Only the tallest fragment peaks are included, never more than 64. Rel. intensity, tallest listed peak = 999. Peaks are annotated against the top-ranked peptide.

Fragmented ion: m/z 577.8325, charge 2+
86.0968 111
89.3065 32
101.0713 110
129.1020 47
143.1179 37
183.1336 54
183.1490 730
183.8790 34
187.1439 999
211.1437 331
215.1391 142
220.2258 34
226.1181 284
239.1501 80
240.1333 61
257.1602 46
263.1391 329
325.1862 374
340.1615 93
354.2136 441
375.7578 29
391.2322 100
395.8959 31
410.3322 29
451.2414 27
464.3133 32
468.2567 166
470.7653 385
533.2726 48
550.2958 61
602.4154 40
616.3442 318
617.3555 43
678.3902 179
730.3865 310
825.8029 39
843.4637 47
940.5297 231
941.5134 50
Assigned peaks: 263.1391 = y2, 391.2322 = y3, 616.3442 = y5, 730.3865 = y6, 843.4637 = y7, 940.5297 = y8, 470.7653 = y8++, 215.1391 = b2, 187.1439 = a2, 183.1490 = IP-CO internal, 211.1437 = IP internal, 226.1181 = PQ internal, 257.1602 = QK internal, 325.1862 = PIN internal, 340.1615 = NPQ internal, 354.2136 = PQK internal, 468.2567 = NPQK internal, 550.2958 = PINPQ internal, 678.3902 = PINPQK internal, 86.0968 = L/I immonium, 101.0713 = Q immonium
Putative peptide: TIPINPQKPF, near certain
Formula: C55H87N13O14
Calculated monoisotopic mass: 1153.6495 Da
Precursor mass error: +0.8 ppm
Matched intensity: 89%
Backbone bonds with an ion: 6 of 9
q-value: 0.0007
Neutral mass: 1153.650 Da

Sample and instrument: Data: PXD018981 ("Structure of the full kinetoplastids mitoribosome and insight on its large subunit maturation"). Organisms in this study: Leishmania tarentolae and Trypanosoma cruzi cruzi. Proteolytic enzyme: trypsin. Note that the instrument was Q Exactive.